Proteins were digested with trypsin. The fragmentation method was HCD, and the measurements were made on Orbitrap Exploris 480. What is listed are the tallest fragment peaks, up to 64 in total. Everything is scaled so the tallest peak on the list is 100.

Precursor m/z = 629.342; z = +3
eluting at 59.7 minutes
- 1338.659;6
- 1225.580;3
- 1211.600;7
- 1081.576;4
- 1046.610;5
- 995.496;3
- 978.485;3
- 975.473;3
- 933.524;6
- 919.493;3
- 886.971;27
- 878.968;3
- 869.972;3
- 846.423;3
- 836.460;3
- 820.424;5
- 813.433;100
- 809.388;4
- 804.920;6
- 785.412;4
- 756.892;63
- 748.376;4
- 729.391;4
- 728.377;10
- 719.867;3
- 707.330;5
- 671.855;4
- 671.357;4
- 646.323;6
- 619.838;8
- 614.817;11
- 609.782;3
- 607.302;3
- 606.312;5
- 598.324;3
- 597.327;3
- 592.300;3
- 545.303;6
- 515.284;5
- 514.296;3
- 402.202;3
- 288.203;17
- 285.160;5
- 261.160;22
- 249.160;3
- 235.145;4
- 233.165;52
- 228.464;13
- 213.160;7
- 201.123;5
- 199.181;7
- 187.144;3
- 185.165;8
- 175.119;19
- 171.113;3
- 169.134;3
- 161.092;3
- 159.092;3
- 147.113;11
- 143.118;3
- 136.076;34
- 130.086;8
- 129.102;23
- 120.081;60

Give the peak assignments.
175.119: y1
288.203: y2
846.423: y7
975.473: y8
614.817: y10 2+
728.377: y12 2+
756.892: y13 2+
813.433: y14 2+
886.971: y15 2+
261.160: b2
545.303: b5
671.357: b12 2+
1211.600: y10-NH3
606.312: y10-NH3 2+
719.867: y12-NH3 2+
748.376: y13-NH3 2+
804.920: y14-NH3 2+
598.324: b11-NH3 2+
233.165: a2
143.118: internal IG-CO
171.113: internal IG
120.081: imm. F
671.855: b12 2+ iso1

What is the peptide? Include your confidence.
LFIGNLPREATEQEIR
Confidence: very strong, 99%
Apparently also in the isolation window: KGTDIMYTGTLDCWRK, charge 3, m/z 629.97; its peaks: y1 147.113, b5 515.284, y4 592.300, b6 646.323, y5 707.330, b7 809.388, y8 978.485